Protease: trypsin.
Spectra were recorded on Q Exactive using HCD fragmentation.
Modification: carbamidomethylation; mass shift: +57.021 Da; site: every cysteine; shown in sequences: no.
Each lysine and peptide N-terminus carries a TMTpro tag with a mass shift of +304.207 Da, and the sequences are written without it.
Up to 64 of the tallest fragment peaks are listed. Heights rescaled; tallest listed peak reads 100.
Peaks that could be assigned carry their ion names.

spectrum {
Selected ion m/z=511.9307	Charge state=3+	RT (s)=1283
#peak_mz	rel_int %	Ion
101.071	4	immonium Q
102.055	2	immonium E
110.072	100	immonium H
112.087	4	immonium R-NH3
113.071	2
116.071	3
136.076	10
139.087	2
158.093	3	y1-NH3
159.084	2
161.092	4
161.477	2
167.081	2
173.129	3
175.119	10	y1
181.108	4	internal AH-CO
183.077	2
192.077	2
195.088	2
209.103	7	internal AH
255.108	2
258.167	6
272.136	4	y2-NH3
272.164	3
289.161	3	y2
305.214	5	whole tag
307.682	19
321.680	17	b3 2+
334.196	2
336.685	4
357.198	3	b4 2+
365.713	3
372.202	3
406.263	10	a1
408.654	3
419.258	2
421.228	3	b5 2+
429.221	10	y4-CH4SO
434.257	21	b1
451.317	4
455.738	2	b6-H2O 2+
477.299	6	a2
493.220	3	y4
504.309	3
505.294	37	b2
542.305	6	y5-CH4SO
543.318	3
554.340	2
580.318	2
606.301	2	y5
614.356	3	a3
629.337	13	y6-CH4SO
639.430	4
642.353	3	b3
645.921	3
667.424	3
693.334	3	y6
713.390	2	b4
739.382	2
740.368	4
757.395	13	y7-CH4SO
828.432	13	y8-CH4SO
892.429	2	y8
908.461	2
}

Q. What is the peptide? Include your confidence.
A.
* EAHAQSIGM(+15.99)NR [99%]